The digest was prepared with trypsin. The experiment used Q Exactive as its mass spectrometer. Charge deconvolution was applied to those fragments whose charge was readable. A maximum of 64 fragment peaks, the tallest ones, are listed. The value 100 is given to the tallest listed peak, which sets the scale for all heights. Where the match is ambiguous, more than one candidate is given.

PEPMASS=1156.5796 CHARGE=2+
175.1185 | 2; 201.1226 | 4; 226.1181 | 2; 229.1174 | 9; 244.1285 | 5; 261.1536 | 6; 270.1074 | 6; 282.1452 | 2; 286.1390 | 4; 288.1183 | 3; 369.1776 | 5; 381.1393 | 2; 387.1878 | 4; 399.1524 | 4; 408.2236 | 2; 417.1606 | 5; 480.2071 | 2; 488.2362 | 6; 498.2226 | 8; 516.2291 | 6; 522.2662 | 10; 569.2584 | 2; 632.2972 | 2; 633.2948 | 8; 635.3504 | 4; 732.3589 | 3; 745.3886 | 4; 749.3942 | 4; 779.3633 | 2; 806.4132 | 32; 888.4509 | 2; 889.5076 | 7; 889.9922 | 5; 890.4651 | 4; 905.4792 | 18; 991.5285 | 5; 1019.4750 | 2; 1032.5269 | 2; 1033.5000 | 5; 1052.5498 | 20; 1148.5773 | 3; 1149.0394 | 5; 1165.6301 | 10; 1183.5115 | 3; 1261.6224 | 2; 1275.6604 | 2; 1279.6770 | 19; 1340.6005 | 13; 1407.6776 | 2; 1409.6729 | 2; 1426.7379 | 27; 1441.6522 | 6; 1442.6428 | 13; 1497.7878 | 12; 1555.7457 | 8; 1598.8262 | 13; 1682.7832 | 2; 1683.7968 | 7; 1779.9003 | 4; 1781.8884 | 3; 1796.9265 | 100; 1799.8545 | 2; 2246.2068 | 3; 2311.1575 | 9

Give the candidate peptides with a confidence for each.
VEGTEPTTAFNLFVGNLNFNK (99%)

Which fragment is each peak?
y2 261.1536, y3 408.2236, y4 522.2662, y5 635.3504, y6 749.3942, y7 806.4132, y8 905.4792, y9 1052.5498, y10 1165.6301, y11 1279.6770, y12 1426.7379, y13 1497.7878, y14 1598.8262, y16 1796.9265, b2 229.1174, b3 286.1390, b4 387.1878, b5 516.2291, b13 1407.6776, y2-NH3 244.1285, y6-NH3 732.3589, y8-NH3 888.4509, y16-NH3 1779.9003, b4-H2O 369.1776, b5-H2O 498.2226, a2 201.1226, a5 488.2362, internal EGT-H2O 270.1074, internal EGT 288.1183, internal EGTE 417.1606

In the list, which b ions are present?
b2, b3, b4, b5 and b13.